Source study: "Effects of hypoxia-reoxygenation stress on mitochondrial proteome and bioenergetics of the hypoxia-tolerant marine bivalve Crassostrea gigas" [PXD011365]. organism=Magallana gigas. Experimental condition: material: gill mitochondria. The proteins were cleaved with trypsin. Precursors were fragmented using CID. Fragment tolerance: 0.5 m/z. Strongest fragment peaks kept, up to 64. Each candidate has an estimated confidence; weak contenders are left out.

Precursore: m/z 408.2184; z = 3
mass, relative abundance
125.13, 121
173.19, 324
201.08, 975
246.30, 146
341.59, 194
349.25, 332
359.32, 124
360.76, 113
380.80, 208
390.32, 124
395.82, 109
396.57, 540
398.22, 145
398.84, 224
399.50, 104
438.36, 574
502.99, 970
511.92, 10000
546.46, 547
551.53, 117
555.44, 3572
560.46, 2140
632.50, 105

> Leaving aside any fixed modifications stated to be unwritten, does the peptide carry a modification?
No, none.

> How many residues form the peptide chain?
Length: 11 residues.

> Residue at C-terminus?
R (arginine).

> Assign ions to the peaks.
y8++: 438.36
y9++ +F: 511.92
y10++ +S: 555.44
b2 +LS: 201.08
y9-H2O++: 502.99
y10-H2O++: 546.46
a2: 173.19

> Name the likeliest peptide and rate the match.
LSFDKEGSIAR
Estimated confidence: 99%

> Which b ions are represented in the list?
b2.